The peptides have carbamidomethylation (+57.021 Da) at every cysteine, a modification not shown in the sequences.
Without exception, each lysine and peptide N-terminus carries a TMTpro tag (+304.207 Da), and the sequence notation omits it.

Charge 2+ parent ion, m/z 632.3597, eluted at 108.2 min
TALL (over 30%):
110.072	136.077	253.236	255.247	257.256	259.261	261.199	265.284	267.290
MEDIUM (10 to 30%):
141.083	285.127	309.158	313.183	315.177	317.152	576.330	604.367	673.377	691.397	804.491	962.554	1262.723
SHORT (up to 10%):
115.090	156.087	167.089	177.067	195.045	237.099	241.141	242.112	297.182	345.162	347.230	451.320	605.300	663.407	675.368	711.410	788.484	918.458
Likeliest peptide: IEGSITGPSV
Estimated probability: 50%
Competing matches: another sequence or form [50%]
Measured neutral mass: 1262.705 Da
Ions assigned: 604.37 [b3] | 673.38 [b4-18] | 691.40 [b4] | 804.49 [b5] | 962.55 [b7]

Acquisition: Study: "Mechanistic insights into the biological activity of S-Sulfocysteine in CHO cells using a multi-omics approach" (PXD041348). Biological source: Cricetulus griseus. Sample conditions: run type: fraction series; strain: CHO-K1 GS; material: cells; extract: tryptic peptides, high pH reversed-phase fraction; fraction: fraction 2. The digesting enzyme was trypsin. Run on timsTOF Pro.